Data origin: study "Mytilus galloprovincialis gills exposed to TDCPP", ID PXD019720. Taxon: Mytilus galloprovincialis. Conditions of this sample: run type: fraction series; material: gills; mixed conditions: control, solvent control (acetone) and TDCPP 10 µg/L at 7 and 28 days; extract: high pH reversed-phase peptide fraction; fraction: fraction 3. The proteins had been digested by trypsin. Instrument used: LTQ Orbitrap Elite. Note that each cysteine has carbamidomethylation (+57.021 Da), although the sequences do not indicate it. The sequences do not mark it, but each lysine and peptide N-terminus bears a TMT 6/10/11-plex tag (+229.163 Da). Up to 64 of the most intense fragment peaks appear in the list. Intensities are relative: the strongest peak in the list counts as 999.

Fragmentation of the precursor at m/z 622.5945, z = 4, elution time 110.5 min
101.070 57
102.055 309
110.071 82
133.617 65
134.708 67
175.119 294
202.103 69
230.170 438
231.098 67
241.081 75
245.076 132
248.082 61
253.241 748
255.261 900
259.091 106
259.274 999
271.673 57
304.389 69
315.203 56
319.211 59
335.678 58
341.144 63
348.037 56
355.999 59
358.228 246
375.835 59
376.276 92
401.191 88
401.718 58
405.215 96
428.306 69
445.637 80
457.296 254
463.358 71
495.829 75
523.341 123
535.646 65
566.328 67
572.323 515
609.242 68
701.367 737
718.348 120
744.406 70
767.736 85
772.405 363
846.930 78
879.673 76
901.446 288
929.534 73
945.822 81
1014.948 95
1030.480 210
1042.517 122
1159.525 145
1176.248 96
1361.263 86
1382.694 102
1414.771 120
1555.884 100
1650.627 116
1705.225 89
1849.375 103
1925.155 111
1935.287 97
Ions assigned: 101.070 immonium Q, 102.055 immonium E, 175.119 y1, 230.170 tag ion, 358.228 b1, 457.296 b2, 572.323 b3, 701.367 b4, 744.406 a5, 772.405 b5, 901.446 b6, 1030.480 b7, 1159.525 b8
Putative IDs:
* QVDEAEEEITRLNAQKR	99%
Modifications: only the fixed ones; Elemental formula: C99[13C]8H181N29[15N]2O36; Mass error: -0.2 ppm; Explained intensity: 37%; Residues whose order the peaks leave open: I9-K16